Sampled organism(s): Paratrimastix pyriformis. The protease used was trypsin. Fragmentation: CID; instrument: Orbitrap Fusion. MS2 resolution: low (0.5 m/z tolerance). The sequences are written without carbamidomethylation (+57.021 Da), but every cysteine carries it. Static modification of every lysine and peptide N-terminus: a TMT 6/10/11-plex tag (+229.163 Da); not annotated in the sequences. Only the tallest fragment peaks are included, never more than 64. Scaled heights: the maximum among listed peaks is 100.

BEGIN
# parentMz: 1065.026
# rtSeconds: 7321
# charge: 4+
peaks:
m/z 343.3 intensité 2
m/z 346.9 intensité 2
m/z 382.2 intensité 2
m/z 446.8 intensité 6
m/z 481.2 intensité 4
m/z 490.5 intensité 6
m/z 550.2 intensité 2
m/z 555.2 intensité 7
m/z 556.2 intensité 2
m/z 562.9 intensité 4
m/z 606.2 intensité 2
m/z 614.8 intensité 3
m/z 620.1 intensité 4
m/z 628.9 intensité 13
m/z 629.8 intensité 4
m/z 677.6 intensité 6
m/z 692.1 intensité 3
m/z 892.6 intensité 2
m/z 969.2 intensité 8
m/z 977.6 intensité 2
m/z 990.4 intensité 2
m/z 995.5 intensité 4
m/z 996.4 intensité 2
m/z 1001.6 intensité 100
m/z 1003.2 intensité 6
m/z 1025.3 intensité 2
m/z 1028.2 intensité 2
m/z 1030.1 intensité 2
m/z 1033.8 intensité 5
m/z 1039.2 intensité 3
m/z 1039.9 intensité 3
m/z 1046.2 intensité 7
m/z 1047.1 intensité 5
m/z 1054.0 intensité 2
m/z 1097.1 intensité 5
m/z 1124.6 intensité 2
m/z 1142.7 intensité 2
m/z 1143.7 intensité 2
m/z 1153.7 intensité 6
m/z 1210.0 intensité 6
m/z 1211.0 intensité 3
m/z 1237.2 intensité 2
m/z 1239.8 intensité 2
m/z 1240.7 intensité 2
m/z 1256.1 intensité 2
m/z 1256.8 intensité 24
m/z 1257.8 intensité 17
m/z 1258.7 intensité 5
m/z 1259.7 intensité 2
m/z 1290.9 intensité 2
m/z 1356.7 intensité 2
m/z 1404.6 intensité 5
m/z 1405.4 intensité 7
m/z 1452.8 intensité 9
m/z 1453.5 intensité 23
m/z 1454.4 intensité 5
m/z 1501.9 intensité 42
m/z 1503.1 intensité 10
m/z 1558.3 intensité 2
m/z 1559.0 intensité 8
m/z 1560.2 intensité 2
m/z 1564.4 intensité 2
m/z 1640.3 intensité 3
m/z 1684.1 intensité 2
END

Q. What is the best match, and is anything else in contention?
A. LPDHAESYNPPPEYLLTPEEQKEWEAANPYDR (0.99)

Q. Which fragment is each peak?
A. b_1 at 343.3; b_4++ at 346.9; b_5++ at 382.2; b_6++ at 446.8; b_7++ at 490.5; y_4 at 550.2; b_3 at 555.2; b_3 isotope at 556.2; b_9++ at 628.9; b_6 at 892.6; y_22+++ at 969.2; y_23+++ at 1001.6; b_8 at 1142.7; b_8 isotope at 1143.7; b_9 at 1256.8; b_9 isotope at 1257.8; y_22++ at 1452.8

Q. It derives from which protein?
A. Ribosome biogenesis protein BOP1 (PAPYR_6258, A0ABQ8UIA5), residues 142 to 173.

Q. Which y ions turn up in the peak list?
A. y4, y22 and y23.

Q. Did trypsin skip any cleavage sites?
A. n = 1; after K22.

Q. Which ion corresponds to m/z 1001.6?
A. You are looking at y_23+++ at m/z 1001.6, which corresponds to the last 23 residues (PPPEYLLTPEEQKEWEAANPYDR), charge 3+.